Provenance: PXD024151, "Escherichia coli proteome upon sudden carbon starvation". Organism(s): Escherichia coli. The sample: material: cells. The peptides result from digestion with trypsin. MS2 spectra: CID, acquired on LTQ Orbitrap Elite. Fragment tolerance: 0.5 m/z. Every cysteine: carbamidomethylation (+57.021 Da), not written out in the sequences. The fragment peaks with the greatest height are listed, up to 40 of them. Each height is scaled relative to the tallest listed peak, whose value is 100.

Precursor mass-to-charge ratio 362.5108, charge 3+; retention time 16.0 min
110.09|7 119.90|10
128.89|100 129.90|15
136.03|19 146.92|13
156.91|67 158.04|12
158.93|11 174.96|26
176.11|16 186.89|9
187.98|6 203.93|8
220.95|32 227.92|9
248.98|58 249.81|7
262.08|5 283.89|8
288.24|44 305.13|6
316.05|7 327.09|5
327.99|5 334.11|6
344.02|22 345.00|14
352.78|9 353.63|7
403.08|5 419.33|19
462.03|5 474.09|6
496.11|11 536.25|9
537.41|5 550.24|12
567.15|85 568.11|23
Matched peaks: 174.96 (y1 +R); 288.24 (y2 +L); 403.08 (y3 +D); 474.09 (y4 +A); 419.33 (y7 2+ +PEH); 248.98 (b2 +[Gln->pyro-Glu]-QH); 156.91 (y1-H2O); 327.99 (b3-H2O); 220.95 (a2); 110.09 (imm H)
Hits:
1) [Gln->pyro-Glu]-QHPEHADLR (confident)
PTMs: cyclisation to pyroglutamate on the N-terminus
Elemental formula: C46H68N16O15
Calculated monoisotopic mass: 1084.5050 Da
Precursor error: +5.1 ppm
Intensity explained: 36%
Bonds covered: 5 of 8
Organism: Escherichia coli
Measured neutral mass: 1084.511 Da